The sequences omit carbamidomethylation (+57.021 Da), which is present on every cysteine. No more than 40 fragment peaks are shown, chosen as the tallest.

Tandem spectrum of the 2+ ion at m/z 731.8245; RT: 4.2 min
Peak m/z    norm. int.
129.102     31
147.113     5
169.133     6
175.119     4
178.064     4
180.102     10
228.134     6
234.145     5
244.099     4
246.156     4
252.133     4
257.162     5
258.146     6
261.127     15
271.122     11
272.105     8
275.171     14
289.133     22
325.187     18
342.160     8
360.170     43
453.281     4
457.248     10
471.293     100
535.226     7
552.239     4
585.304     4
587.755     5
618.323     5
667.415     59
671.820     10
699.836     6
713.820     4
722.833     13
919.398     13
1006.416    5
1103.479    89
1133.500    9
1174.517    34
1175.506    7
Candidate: CKAPSPTADCEAR
Posterior probability: 99%
Calculated mass: 1461.6340 Da; Error: +0.3 ppm; Backbone bonds with an ion: 7 of 12; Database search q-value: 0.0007; Taxon: Stylophora pistillata; Measured neutral mass: 1461.634 Da
Peak assignments: 175.119 (y1); 246.156 (y2); 535.226 (y4); 919.398 (y8); 1006.416 (y9); 1103.479 (y10); 552.239 (y10^2); 1174.517 (y11); 587.755 (y11^2); 289.133 (b2); 360.170 (b3); 271.122 (b2-H2O); 272.105 (b2-NH3); 342.160 (b3-H2O)

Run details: Sample source (organism): Stylophora pistillata. The enzyme used for digestion was trypsin. Spectra were acquired by HCD fragmentation.